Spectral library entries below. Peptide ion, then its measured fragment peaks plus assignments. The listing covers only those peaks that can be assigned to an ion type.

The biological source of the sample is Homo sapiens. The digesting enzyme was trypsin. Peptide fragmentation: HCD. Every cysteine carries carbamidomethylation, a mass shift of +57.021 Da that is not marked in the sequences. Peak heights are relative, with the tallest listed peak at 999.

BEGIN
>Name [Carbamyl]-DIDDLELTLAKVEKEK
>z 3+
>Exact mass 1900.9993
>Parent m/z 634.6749
1. mz:129.102 | rel:545 | ann:y1-18
2. mz:130.086 | rel:129 | ann:y1-17
3. mz:131.045 | rel:150 | ann:a1
4. mz:147.112 | rel:164 | ann:y1
5. mz:159.040 | rel:225 | ann:b1
6. mz:200.139 | rel:66 | ann:internal AK
7. mz:201.123 | rel:999 | ann:internal ID-28
8. mz:203.066 | rel:64 | ann:internal DD-28
9. mz:215.138 | rel:191 | ann:internal LT
10. mz:229.117 | rel:286 | ann:internal ID
11. mz:231.060 | rel:122 | ann:internal DD
12. mz:243.133 | rel:228 | ann:internal LE
13. mz:258.144 | rel:92 | ann:y2-18
14. mz:272.122 | rel:65 | ann:b2
15. mz:276.155 | rel:100 | ann:y2
16. mz:340.148 | rel:53 | ann:internal DLE-18
17. mz:344.144 | rel:602 | ann:internal IDD
18. mz:358.159 | rel:158 | ann:internal DLE
19. mz:404.248 | rel:169 | ann:y3
20. mz:473.186 | rel:264 | ann:internal DDLE
21. mz:523.318 | rel:149 | ann:y9^2
22. mz:533.292 | rel:159 | ann:y4
23. mz:579.856 | rel:189 | ann:y10^2
24. mz:632.360 | rel:264 | ann:y5
25. mz:644.377 | rel:257 | ann:y11^2
26. mz:700.919 | rel:211 | ann:y12^2
27. mz:758.433 | rel:206 | ann:y13^2
28. mz:760.452 | rel:197 | ann:y6
29. mz:806.946 | rel:123 | ann:y14-18^2
30. mz:815.945 | rel:352 | ann:y14^2
31. mz:831.492 | rel:409 | ann:y7
32. mz:872.492 | rel:56 | ann:y15^2
33. mz:944.574 | rel:339 | ann:y8
34. mz:1045.621 | rel:574 | ann:y9
35. mz:1158.704 | rel:329 | ann:y10
36. mz:1287.748 | rel:173 | ann:y11
END
Est. probability: 0.99

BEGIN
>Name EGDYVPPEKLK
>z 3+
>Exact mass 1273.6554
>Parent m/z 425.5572
1. mz:129.102 | rel:178 | ann:y1-18
2. mz:130.086 | rel:57 | ann:y1-17
3. mz:136.075 | rel:648 | ann:Imm-Y
4. mz:147.112 | rel:101 | ann:y1
5. mz:159.076 | rel:28 | ann:a2
6. mz:169.060 | rel:90 | ann:b2-18
7. mz:169.133 | rel:61 | ann:internal VP-28
8. mz:197.128 | rel:71 | ann:internal VP
9. mz:227.102 | rel:35 | ann:internal PE
10. mz:235.143 | rel:108 | ann:internal YV-28
11. mz:251.102 | rel:129 | ann:internal DY-28
12. mz:263.138 | rel:34 | ann:internal YV
13. mz:279.097 | rel:84 | ann:internal DY
14. mz:284.086 | rel:108 | ann:b3-18
15. mz:298.691 | rel:29 | ann:y5-18^2
16. mz:302.097 | rel:67 | ann:b3
17. mz:307.696 | rel:78 | ann:y5^2
18. mz:336.118 | rel:36 | ann:internal GDY
19. mz:347.217 | rel:215 | ann:y6-18^2
20. mz:355.195 | rel:62 | ann:internal PEK
21. mz:356.223 | rel:999 | ann:y6^2
22. mz:388.290 | rel:49 | ann:y3
23. mz:405.757 | rel:59 | ann:y7^2
24. mz:437.164 | rel:59 | ann:a4
25. mz:447.149 | rel:120 | ann:b4-18
26. mz:452.250 | rel:63 | ann:internal PPEK
27. mz:465.161 | rel:45 | ann:b4
28. mz:468.281 | rel:100 | ann:internal PEKL
29. mz:517.334 | rel:39 | ann:y4
30. mz:564.229 | rel:33 | ann:b5
31. mz:565.334 | rel:48 | ann:internal PPEKL
32. mz:596.374 | rel:52 | ann:y5-18
33. mz:614.385 | rel:668 | ann:y5
34. mz:693.428 | rel:35 | ann:y6-18
35. mz:711.438 | rel:450 | ann:y6
END
Est. probability: 0.99

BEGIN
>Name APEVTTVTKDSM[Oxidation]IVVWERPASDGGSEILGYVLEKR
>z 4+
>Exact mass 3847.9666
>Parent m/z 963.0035
1. mz:136.075 | rel:91 | ann:Imm-Y
2. mz:141.102 | rel:115 | ann:a2
3. mz:169.096 | rel:122 | ann:b2
4. mz:175.118 | rel:138 | ann:y1
5. mz:227.102 | rel:114 | ann:internal PE
6. mz:298.139 | rel:328 | ann:b3
7. mz:303.213 | rel:160 | ann:y2
8. mz:326.171 | rel:115 | ann:internal PEV
9. mz:369.211 | rel:131 | ann:a4
10. mz:397.207 | rel:112 | ann:b4
11. mz:427.219 | rel:59 | ann:internal PEVT
12. mz:432.256 | rel:61 | ann:y3
13. mz:432.749 | rel:134 | ann:y7^2
14. mz:489.293 | rel:87 | ann:y8^2
15. mz:498.255 | rel:89 | ann:b5
16. mz:545.339 | rel:204 | ann:y4
17. mz:599.303 | rel:67 | ann:b6
18. mz:638.809 | rel:77 | ann:b12^2
19. mz:644.407 | rel:227 | ann:y5
20. mz:695.352 | rel:55 | ann:b13^2
21. mz:807.468 | rel:242 | ann:y6
22. mz:864.491 | rel:999 | ann:y7
23. mz:977.575 | rel:566 | ann:y8
24. mz:1090.667 | rel:74 | ann:y9
25. mz:1131.582 | rel:130 | ann:y20^2
26. mz:1181.104 | rel:121 | ann:y21^2
27. mz:1230.656 | rel:75 | ann:y22^2
28. mz:1287.201 | rel:72 | ann:y23^2
29. mz:1371.155 | rel:71 | ann:b26-18^2
30. mz:1380.157 | rel:276 | ann:b26^2
END
Est. probability: 0.99

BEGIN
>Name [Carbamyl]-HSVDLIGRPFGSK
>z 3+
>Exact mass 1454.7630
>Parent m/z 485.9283
1. mz:120.081 | rel:99 | ann:Imm-F
2. mz:129.102 | rel:784 | ann:y1-18
3. mz:130.086 | rel:491 | ann:y1-17
4. mz:147.113 | rel:521 | ann:y1
5. mz:153.077 | rel:453 | ann:a1
6. mz:181.072 | rel:312 | ann:b1
7. mz:201.123 | rel:296 | ann:internal DL-28
8. mz:216.134 | rel:91 | ann:y2-18
9. mz:229.118 | rel:98 | ann:internal DL
10. mz:234.145 | rel:163 | ann:y2
11. mz:291.166 | rel:136 | ann:y3
12. mz:302.135 | rel:482 | ann:internal SVD
13. mz:431.251 | rel:194 | ann:y8^2
14. mz:480.253 | rel:132 | ann:prec-17^3
15. mz:480.587 | rel:149 | ann:prec-17^3+i
16. mz:482.199 | rel:111 | ann:b4
17. mz:487.792 | rel:157 | ann:y9^2
18. mz:535.288 | rel:231 | ann:y5
19. mz:545.306 | rel:237 | ann:y10^2
20. mz:594.838 | rel:101 | ann:y11^2
21. mz:638.356 | rel:180 | ann:y12^2
22. mz:730.398 | rel:146 | ann:y7-18
23. mz:731.382 | rel:190 | ann:y7-17
24. mz:748.410 | rel:999 | ann:y7
25. mz:861.494 | rel:480 | ann:y8
26. mz:974.578 | rel:169 | ann:y9
27. mz:1089.605 | rel:327 | ann:y10
END
Est. probability: 0.99

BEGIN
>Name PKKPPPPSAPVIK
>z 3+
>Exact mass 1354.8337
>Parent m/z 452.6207
1. mz:129.103 | rel:999 | ann:y1-18
2. mz:130.087 | rel:272 | ann:y1-17
3. mz:141.103 | rel:37 | ann:internal AP-28
4. mz:147.114 | rel:251 | ann:y1
5. mz:169.098 | rel:102 | ann:internal AP
6. mz:169.135 | rel:121 | ann:internal PV-28
7. mz:195.114 | rel:106 | ann:internal PP
8. mz:197.130 | rel:185 | ann:internal PV
9. mz:226.157 | rel:178 | ann:b2
10. mz:238.119 | rel:80 | ann:internal PSA-18
11. mz:242.187 | rel:151 | ann:y2-18
12. mz:256.131 | rel:67 | ann:internal PSA
13. mz:260.199 | rel:134 | ann:y2
14. mz:274.683 | rel:118 | ann:b5^2
15. mz:310.214 | rel:101 | ann:internal PVI
16. mz:323.209 | rel:270 | ann:b6^2
17. mz:354.253 | rel:68 | ann:b3
18. mz:420.262 | rel:36 | ann:internal KPPP
19. mz:433.295 | rel:71 | ann:b4-18
20. mz:456.321 | rel:355 | ann:y4
21. mz:527.359 | rel:90 | ann:y5
22. mz:548.360 | rel:290 | ann:b5
23. mz:614.392 | rel:131 | ann:y6
24. mz:693.431 | rel:35 | ann:y7-18
25. mz:711.444 | rel:736 | ann:y7
26. mz:808.500 | rel:221 | ann:y8
27. mz:905.551 | rel:80 | ann:y9
END
Est. probability: 0.99